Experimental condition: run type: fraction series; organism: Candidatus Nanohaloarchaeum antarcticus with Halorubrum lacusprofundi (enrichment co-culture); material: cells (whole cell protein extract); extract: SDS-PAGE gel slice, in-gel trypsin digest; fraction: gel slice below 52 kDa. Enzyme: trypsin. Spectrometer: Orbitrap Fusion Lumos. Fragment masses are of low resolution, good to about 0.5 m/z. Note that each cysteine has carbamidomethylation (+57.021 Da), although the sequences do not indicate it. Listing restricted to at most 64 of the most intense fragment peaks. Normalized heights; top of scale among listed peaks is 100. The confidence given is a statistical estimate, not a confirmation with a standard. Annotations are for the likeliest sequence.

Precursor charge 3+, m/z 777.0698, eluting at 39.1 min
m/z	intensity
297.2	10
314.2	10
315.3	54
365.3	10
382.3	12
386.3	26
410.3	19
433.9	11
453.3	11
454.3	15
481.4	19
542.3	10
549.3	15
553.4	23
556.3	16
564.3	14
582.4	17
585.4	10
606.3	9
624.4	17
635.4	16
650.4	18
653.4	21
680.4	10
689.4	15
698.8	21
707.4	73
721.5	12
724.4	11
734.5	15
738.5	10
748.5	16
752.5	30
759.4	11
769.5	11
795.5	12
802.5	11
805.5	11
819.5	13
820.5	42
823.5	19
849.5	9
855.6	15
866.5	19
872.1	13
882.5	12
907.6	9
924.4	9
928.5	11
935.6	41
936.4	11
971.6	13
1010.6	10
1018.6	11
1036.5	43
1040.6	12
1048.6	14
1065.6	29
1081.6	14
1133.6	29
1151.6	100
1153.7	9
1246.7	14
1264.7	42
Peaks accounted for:
m/z 315.3: y3 +PAK
m/z 386.3: y4 +A
m/z 549.3: y5 +Y
m/z 650.4: y6 +T
m/z 707.4: y7 +G
m/z 820.5: y8 +L
m/z 935.6: y9 +D
m/z 1036.5: y10 +T
m/z 1151.6: y11 +D
m/z 1264.7: y12 +L
m/z 297.2: b4
m/z 410.3: b5 +L
m/z 481.4: b6 +A
m/z 582.4: b7 +T
m/z 653.4: b8 +A
m/z 752.5: b9 +V
m/z 823.5: b10 +A
m/z 802.5: y8-H2O
m/z 1133.6: y11-H2O
m/z 564.3: b7-H2O
m/z 734.5: b9-H2O
m/z 805.5: b10-H2O
m/z 382.3: a5
m/z 453.3: a6
m/z 724.4: a9
m/z 795.5: a10
m/z 1065.6: b12 or y21++
m/z 936.4: y9 isotope
Potential peptides:
1. AGAPLATAVANQLDTDLGTYAPAK - near certain, 99%
Calculated monoisotopic mass: 2328.1961 Da
Mass error: -3.7 ppm
Explained intensity: 62%
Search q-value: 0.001
Neutral mass: 2328.188 Da